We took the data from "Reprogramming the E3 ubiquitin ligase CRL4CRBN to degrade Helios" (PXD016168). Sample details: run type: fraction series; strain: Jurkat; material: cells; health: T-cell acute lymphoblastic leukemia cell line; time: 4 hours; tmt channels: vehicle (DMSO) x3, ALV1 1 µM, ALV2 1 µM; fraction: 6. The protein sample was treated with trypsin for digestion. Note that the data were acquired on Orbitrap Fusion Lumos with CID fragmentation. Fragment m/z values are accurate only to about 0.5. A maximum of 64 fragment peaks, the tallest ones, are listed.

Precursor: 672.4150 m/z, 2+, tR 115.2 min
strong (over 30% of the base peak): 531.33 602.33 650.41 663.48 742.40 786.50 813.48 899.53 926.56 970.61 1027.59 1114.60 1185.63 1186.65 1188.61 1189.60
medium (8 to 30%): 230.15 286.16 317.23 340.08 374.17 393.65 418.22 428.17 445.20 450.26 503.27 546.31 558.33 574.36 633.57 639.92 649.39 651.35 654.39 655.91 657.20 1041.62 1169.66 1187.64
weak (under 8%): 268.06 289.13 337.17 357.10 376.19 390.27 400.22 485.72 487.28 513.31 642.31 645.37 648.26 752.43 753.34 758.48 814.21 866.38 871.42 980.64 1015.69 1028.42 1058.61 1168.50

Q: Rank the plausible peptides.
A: {"[+229.1629]-STLAALIAAQR": 0.99}

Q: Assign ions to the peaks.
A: y3+ 374.17, y4+ 445.20, y5+ 558.33, y7+ 742.40, y8+ 813.48, y9+ 926.56, y10+ 1027.59, b1+ 317.23, b2+ 418.22, b3+ 531.33, b4+ 602.33, b6+ 786.50, b7+ 899.53, b8+ 970.61, b9+ 1041.62, b10+ 1169.66, y2-NH3+ 286.16, y3-NH3+ 357.10, y4-NH3+ 428.17, y6-NH3+ 654.39, b2-H2O+ 400.22, b3-H2O+ 513.31, a1+ 289.13, a2+ 390.27, a3+ 503.27, a4+ 574.36, a5+ 645.37, a6+ 758.48, precursor-H2O++ 663.48, y10+ M+1 1028.42

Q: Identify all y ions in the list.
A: y3, y4, y5, y7, y8, y9 and y10.